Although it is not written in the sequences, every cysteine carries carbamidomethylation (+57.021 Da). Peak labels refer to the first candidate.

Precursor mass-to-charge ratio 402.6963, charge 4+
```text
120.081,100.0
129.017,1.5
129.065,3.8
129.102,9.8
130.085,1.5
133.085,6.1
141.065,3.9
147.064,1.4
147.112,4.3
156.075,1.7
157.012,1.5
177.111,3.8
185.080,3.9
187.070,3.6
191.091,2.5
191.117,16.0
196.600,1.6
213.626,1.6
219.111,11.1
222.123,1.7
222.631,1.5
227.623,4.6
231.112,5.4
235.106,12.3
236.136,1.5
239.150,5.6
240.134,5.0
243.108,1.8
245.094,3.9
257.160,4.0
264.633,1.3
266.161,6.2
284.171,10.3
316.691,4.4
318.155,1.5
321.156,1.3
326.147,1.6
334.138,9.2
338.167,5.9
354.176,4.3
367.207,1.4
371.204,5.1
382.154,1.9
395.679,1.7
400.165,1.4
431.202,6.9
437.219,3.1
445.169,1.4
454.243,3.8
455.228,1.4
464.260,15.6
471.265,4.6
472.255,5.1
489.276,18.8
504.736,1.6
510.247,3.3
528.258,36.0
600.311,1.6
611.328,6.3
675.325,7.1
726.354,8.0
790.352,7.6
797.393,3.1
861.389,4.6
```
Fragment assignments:
147.112,y1+ +K
284.171,y2+ +H
431.202,y3+ +M(ox)
528.258,y4+ +P
264.633,y4++
675.325,y5+ +F
338.167,y5++
790.352,y6+ +D
395.679,y6++
861.389,y7+ +A
504.736,y8++ +F
257.160,b2+ +KQ
371.204,b3+ +N
472.255,b4+ +T
600.311,b5+ +Q
129.102,y1-H2O+
130.085,y1-NH3+
266.161,y2-H2O+
367.207,y3-CH4SO+
464.260,y4-CH4SO+
510.247,y4-H2O+
611.328,y5-CH4SO+
726.354,y6-CH4SO+
797.393,y7-CH4SO+
239.150,b2-H2O+
240.134,b2-NH3+
120.081,b2-H2O++
354.176,b3-NH3+
454.243,b4-H2O+
227.623,b4-H2O++
187.070,AD internal
191.117,FA-CO internal
219.111,FA internal
243.108,QN internal
245.094,PM(ox) internal
334.138,FAD internal
382.154,PM(ox)H internal
Likeliest peptide: KQNTQFADFPM(ox)HK
Confidence: very strong
Modifications: oxidation on M11
Elemental formula: C71H106N20O21S
Precursor mass error: -0.1 ppm
Explained intensity: 78%
Observed mass: 1606.756 Da

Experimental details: Species: Xenopus tropicalis. Sample details: material: whole embryo lysate, soluble fraction; genotype: mink1 crispant; treatment: Cas9 with mink1 sgRNA injection; time: stage 11.5. Analysis was carried out on LTQ Orbitrap Elite.